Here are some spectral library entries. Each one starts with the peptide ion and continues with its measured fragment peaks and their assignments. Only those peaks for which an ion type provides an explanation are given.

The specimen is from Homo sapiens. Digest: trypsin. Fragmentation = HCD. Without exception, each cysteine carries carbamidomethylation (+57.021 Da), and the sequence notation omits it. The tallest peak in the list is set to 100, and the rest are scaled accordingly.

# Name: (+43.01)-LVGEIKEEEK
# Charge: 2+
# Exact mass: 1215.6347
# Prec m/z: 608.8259
peak_mz Abundance Annotation
961.485 100.0 y8
157.097 96.8 b1
129.103 84.3 a1
215.139 35.5 int EI-CO
243.134 29.8 int EI
1060.554 27.9 y9
775.421 24.8 y6
276.156 24.3 y2
256.166 23.1 b2
147.113 22.6 y1
258.145 18.1 y2-H2O
534.242 16.5 y4
130.087 12.6 y1-NH3
286.140 12.4 int VGE
313.187 11.3 b3
904.460 10.1 y7
442.230 8.3 b4
943.480 7.8 y8-H2O
516.229 7.6 y4-H2O
399.225 7.4 int VGEI
387.187 7.1 y3-H2O
187.072 6.3 int GE
405.199 5.8 y3
228.171 5.3 a2
941.497 5.3 b8
300.156 5.1 int GEI
371.231 4.2 int EIK
242.186 4.1 int IK
$$$$
Conf.: confident

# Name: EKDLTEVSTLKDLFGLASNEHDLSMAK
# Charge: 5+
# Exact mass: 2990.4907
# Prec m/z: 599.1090
peak_mz Abundance Annotation
601.780 100.0 y11^2
120.081 73.7 Imm-F
686.832 67.0 y13^2
566.261 52.6 y10^2
726.371 43.1 y20^3
129.103 42.3 y1-H2O
698.339 29.3 b6-H2O
716.348 28.4 b6
801.395 24.7 y7
664.335 22.4 y6
147.113 20.3 y1
143.118 17.5 int GL-CO
760.369 17.0 y14^2
1131.515 15.9 y10
218.151 15.7 y2
201.124 14.6 y2-NH3
240.135 14.3 b2-H2O
874.423 14.1 y16^2
737.401 13.8 b13^2 iso1
522.743 13.7 y9^2
930.441 13.6 y8
549.308 12.9 y5
569.294 12.6 b5-H2O
468.248 12.2 b4-H2O
658.822 11.9 y12^2 iso1
593.273 11.9 y11-H2O^2 iso1
658.319 11.8 y12^2
671.349 11.7 b12-H2O^2
736.898 11.5 b13^2
130.087 11.4 y1-NH3
592.774 11.4 y11-H2O^2
436.223 11.4 y4
1202.547 11.4 y11
355.162 10.8 b3-H2O
171.113 10.8 int GL
697.362 10.6 y19^3
1044.478 10.1 y9
938.468 9.7 y17^2
815.413 9.1 b7
625.983 8.9 y17^3
229.119 8.8 int DL
401.201 8.6 y7^2
797.405 8.1 b7-H2O
759.389 8.0 y21^3
678.325 7.8 y13-NH3^2
357.214 7.3 int KDL
349.191 6.9 y3
663.680 6.2 y18^3
727.891 6.1 b13-H2O^2
$$$$
Conf.: confident

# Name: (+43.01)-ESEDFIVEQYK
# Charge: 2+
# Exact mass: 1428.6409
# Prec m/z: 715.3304
peak_mz Abundance Annotation
173.056 100.0 b1
666.346 79.5 y5
567.278 55.5 y4
145.061 53.5 a1
332.109 50.7 int SED
504.158 45.8 b4
779.432 42.9 y6
310.176 36.3 y2
1041.528 29.1 y8
147.113 26.8 y1
926.502 25.4 y7
242.078 23.1 b2-H2O
438.236 22.9 y3
371.120 20.7 b3-H2O
1257.600 20.5 y10
486.146 20.3 b4-H2O
199.072 20.2 int SE-H2O
260.088 19.9 b2
217.082 19.8 int SE
421.212 19.1 y3-NH3
549.268 18.4 y4-H2O
120.081 18.3 Imm-F
651.229 18.0 b5
129.103 17.6 y1-H2O
130.087 15.8 y1-NH3
136.076 15.3 Imm-Y
420.225 14.7 y3-H2O
357.177 14.3 int VEQ
189.088 11.8 int SE-CO
479.179 11.5 int SEDF
245.077 11.3 int ED
258.108 9.5 int EQ
376.187 7.9 int DFI
1170.566 7.8 y9
201.124 7.7 int VE-CO
314.099 7.4 int SED-H2O
240.099 6.6 int EQ-H2O
392.147 6.4 int EDF
292.166 5.9 y2-H2O
389.132 5.5 b3
213.160 5.3 int IV
229.119 4.8 int VE
$$$$
Conf.: confident

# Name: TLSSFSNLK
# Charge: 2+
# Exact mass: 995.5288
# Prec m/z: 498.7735
peak_mz Abundance Annotation
187.145 100.0 a2
782.408 24.1 y7
215.140 14.1 b2
120.081 7.2 Imm-F
129.103 6.9 y1-H2O
147.113 6.0 y1
260.198 5.6 y2
461.275 5.3 y4
695.379 4.5 y6
608.340 4.2 y5
130.087 3.7 y1-NH3
374.241 3.6 y3
173.129 3.0 int LS-CO
764.394 2.5 y7-H2O
202.083 1.6 int SN
357.215 1.4 y3-NH3
201.124 1.2 int LS
197.129 1.1 b2-H2O
315.169 1.0 int SNL
$$$$
Conf.: confident